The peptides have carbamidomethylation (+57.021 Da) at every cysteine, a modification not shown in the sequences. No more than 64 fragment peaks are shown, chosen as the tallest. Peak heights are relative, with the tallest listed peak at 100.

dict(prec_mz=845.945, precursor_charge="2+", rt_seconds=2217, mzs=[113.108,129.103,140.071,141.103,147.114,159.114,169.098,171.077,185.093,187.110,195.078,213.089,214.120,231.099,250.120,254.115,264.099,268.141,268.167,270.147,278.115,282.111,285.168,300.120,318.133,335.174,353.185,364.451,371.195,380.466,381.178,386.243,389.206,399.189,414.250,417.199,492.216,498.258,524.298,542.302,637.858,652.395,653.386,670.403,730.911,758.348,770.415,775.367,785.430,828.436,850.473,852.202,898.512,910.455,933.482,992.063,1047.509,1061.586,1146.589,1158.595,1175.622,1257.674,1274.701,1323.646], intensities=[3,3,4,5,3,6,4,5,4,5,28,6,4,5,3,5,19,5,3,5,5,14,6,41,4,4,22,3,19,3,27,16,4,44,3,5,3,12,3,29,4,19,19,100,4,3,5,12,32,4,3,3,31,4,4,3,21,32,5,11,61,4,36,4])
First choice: ETSVVNYIDQRPAAK (99%)
Explained intensity: 64%; Protein match: Proton-activated chloride channel (PACC1, Q9H813); Position in protein: 261-275; Taxon: Homo sapiens; Observed mass: 1689.875 Da
Fragment matches:
mz,ion
147.114,y1 +K
386.243,y4 +PAA
670.403,y6 +QR
785.430,y7 +D
898.512,y8 +I
1061.586,y9 +Y
1175.622,y10 +N
1274.701,y11 +V
637.858,y11(2+)
730.911,y13(2+) +SV
231.099,b2 +ET
318.133,b3 +S
417.199,b4 +V
129.103,y1-H2O
653.386,y6-NH3
1158.595,y10-NH3
1257.674,y11-NH3
213.089,b2-H2O
300.120,b3-H2O
399.189,b4-H2O
498.258,b5-H2O
775.367,b7-H2O
389.206,a4
141.103,PA-CO internal
159.114,SV-CO internal
169.098,PA internal
187.110,SV internal
214.120,VN internal
250.120,NY-CO internal
278.115,NY internal
285.168,QR internal

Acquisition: The biological material was derived from Homo sapiens. Fragmentation mode: HCD.